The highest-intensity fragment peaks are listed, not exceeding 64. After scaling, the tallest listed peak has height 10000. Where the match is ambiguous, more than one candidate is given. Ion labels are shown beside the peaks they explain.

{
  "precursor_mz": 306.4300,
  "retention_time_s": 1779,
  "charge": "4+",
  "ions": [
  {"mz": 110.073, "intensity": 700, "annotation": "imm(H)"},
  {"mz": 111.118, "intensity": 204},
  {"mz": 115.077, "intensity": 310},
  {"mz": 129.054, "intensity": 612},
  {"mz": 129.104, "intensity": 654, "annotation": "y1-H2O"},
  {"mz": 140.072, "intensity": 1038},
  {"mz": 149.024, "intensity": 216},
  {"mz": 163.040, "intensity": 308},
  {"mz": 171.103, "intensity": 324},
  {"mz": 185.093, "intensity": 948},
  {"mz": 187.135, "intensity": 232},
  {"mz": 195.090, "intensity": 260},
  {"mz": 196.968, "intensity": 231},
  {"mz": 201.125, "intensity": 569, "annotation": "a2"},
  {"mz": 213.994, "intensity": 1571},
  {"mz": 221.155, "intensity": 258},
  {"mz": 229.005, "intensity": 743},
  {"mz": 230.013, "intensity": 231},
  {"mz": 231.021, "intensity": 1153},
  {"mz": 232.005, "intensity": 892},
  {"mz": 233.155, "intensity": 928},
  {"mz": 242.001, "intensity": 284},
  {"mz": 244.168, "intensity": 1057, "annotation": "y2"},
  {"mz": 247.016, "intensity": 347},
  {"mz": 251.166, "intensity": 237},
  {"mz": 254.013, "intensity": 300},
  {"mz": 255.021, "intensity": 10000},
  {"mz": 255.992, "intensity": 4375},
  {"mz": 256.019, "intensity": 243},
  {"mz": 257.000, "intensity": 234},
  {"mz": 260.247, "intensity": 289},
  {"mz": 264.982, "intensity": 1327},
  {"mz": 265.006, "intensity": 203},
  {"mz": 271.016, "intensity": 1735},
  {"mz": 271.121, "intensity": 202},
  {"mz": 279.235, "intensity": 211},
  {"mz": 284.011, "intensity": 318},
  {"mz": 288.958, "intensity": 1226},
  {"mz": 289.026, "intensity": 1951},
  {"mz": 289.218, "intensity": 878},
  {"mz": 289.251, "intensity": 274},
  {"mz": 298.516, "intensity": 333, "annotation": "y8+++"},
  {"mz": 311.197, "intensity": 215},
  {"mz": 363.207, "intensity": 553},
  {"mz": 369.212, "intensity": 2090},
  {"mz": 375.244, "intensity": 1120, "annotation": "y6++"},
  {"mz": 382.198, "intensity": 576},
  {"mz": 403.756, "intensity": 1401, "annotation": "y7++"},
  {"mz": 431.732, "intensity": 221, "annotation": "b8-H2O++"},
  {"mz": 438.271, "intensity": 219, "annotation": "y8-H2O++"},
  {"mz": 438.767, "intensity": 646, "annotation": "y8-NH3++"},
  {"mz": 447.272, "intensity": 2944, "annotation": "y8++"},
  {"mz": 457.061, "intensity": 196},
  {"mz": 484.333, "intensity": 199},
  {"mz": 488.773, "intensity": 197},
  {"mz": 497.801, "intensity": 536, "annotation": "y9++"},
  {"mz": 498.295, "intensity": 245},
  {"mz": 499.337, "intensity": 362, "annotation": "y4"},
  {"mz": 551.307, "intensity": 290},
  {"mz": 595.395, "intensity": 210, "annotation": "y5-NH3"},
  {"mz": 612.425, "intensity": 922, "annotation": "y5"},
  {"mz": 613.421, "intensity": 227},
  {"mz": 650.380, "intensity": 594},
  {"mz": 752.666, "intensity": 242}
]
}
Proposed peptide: VETSGHIRVPK
Est. probability: 0.99
Mass error: +6.5 ppm
Intensity explained: 23%
Bond coverage: 7 of 10
Source protein: Protein FAM217B (FAM217B, Q9NTX9)
Neutral mass: 1221.691 Da

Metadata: The sample originates from Homo sapiens. Digestion was done with trypsin. MS2 fragmentation method: HCD.